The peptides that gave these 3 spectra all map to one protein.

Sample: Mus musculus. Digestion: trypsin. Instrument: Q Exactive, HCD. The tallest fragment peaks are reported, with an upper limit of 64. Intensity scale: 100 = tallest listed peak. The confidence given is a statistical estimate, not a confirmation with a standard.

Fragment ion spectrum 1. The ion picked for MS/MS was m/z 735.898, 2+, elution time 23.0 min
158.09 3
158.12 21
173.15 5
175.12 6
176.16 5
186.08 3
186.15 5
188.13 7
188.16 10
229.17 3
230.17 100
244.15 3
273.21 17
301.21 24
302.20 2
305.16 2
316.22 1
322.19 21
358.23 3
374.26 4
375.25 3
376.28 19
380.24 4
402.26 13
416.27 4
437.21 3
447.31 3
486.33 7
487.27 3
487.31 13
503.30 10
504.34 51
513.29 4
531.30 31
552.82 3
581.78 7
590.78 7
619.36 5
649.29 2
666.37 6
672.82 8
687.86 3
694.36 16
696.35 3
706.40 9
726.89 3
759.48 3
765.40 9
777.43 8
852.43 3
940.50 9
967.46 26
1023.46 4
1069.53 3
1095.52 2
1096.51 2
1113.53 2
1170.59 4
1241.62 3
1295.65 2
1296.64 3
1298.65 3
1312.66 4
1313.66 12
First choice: [TMT6plex]-ATEYASDQK[TMT6plex]
ID confidence: 0.99
Annotation: 376.28 [y(1) +K[TMT6plex]]; 504.34 [y(2) +Q]; 619.36 [y(3) +D]; 706.40 [y(4) +S]; 777.43 [y(5) +A]; 940.50 [y(6) +Y]; 1069.53 [y(7) +E]; 1170.59 [y(8) +T]; 301.21 [b(1) +[TMT6plex]-A]; 402.26 [b(2) +T]; 531.30 [b(3) +E]; 694.36 [b(4) +Y]; 765.40 [b(5) +A]; 852.43 [b(6) +S]; 967.46 [b(7) +D]; 1095.52 [b(8) +Q]; 486.33 [y(2)-H2O]; 487.31 [y(2)-NH3]; 513.29 [b(3)-H2O]; 273.21 [a(1)]; 374.26 [a(2)]; 503.30 [a(3)]; 666.37 [a(4)]; 726.89 [prec-H2O++]; 230.17 [cleaved tag]

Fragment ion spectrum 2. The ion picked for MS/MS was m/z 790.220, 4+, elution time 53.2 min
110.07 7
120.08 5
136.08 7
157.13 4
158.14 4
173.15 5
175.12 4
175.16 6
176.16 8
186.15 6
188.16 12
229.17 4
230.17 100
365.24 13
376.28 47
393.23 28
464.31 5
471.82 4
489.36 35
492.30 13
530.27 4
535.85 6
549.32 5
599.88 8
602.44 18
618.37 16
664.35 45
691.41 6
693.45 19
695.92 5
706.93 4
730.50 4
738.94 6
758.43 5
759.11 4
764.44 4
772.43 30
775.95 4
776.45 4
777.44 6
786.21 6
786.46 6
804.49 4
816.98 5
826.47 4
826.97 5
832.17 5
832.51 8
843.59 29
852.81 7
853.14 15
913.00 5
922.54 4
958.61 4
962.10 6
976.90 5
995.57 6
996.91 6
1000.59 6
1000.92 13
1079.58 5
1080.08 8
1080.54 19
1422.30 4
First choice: [TMT6plex]-YVGDITSDIK[TMT6plex]YK[TMT6plex]EDLQILK[TMT6plex]
ID confidence: 0.99
Annotation: 376.28 [y(1) +K[TMT6plex]]; 489.36 [y(2) +L]; 602.44 [y(3) +I]; 730.50 [y(4) +Q]; 843.59 [y(5) +L]; 958.61 [y(6) +D]; 804.49 [y(9)++ +YK[TMT6plex]E]; 693.45 [y(11)+++ +IK[TMT6plex]]; 832.17 [y(15)+++]; 393.23 [b(1) +[TMT6plex]-Y]; 492.30 [b(2) +V]; 549.32 [b(3) +G]; 664.35 [b(4) +D]; 777.44 [b(5) +I]; 1080.54 [b(8) +TSD]; 775.95 [b(10)++ +IK[TMT6plex]]; 772.43 [b(14)+++]; 852.81 [b(16)+++ +LQ]; 365.24 [a(1)]; 464.31 [a(2)]; 136.08 [immonium Y]; 230.17 [cleaved tag]; 776.45 [b(10)++ isotope]; 832.51 [y(15)+++ isotope]; 853.14 [b(16)+++ isotope]

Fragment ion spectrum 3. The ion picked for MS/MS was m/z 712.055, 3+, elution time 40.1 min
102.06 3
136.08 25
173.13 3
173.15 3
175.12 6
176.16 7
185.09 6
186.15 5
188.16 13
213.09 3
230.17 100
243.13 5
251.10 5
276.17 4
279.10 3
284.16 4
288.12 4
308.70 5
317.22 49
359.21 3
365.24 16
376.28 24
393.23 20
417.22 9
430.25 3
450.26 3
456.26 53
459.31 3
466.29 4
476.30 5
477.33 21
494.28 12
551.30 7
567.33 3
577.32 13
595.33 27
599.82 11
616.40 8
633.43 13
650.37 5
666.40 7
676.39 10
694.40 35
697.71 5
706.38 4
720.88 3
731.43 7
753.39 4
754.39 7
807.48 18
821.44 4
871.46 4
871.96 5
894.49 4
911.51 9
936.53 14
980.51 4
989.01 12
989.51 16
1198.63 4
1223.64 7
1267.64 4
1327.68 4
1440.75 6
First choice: [TMT6plex]-YTTVLETADYDRTK[TMT6plex]
ID confidence: 0.99
Annotation: 376.28 [y(1) +K[TMT6plex]]; 477.33 [y(2) +T]; 633.43 [y(3) +R]; 317.22 [y(3)++]; 911.51 [y(5) +YD]; 456.26 [y(5)++]; 1198.63 [y(8) +TAD]; 599.82 [y(8)++]; 1327.68 [y(9) +E]; 1440.75 [y(10) +L]; 720.88 [y(10)++]; 871.46 [y(13)++ +TTV]; 393.23 [b(1) +[TMT6plex]-Y]; 494.28 [b(2) +T]; 595.33 [b(3) +T]; 694.40 [b(4) +V]; 807.48 [b(5) +L]; 936.53 [b(6) +E]; 1223.64 [b(9) +TAD]; 459.31 [y(2)-H2O]; 616.40 [y(3)-NH3]; 308.70 [y(3)-NH3++]; 731.43 [y(4)-NH3]; 894.49 [y(5)-NH3]; 577.32 [b(3)-H2O]; 676.39 [b(4)-H2O]; 365.24 [a(1)]; 466.29 [a(2)]; 567.33 [a(3)]; 666.40 [a(4)]; 706.38 [prec-NH3+++]; 243.13 [int. LE]; 251.10 [int. DY-CO]; 279.10 [int. DY]; 288.12 [int. TAD]; 102.06 [immonium E]; 136.08 [immonium Y]; 230.17 [cleaved tag]; 871.96 [y(13)++ isotope]

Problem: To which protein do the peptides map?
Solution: Nebulin (Neb, A0A571BF58).